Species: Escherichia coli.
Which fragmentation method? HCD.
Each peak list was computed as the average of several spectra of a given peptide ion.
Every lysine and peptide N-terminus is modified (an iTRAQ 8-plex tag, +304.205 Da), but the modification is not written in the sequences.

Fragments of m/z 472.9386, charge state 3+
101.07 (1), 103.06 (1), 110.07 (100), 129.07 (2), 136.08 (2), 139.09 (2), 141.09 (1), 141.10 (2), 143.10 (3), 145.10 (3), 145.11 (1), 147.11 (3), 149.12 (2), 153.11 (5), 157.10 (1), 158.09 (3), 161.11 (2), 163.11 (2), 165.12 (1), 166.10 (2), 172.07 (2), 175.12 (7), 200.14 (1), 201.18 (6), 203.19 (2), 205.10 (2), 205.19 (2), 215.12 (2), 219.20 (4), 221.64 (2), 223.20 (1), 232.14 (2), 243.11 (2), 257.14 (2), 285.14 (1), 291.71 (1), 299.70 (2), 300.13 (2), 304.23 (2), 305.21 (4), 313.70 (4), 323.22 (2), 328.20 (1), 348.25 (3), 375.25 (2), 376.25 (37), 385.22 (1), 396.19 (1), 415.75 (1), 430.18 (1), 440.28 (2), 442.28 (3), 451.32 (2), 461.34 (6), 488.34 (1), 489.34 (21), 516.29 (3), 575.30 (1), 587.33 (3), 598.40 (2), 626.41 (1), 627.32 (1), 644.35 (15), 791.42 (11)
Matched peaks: y1 +R at 175.12; y2 +G at 232.14; y5 +GNI at 516.29; y6 +A at 587.33; y7 +G at 644.35; y8 +F at 791.42; b1 +A at 376.25; b2 +L at 489.34; b3 +H at 626.41; b3 2+ at 313.70; b5 2+ +FG at 415.75; y1-NH3 at 158.09; y2-NH3 at 215.12; y3-NH3 at 328.20; y7-NH3 at 627.32; a1 at 348.25; a2 at 461.34; a3 at 598.40; int. GA-CO at 101.07; int. GA at 129.07; int. GN at 172.07; int. FG at 205.10; int. AGN at 243.11; int. HF-CO at 257.14; int. HF at 285.14; int. GAGN at 300.13; H immonium at 110.07; tag ion at 305.21
Best hit: ALHFGAGNIGR (99%)
Explained intensity: 77%
Bond coverage: 8 of 10
From protein: Mannitol-1-phosphate 5-dehydrogenase (mtlD, P09424)
Residues: 3-13
Order not fixed by the main ion series: G7-I9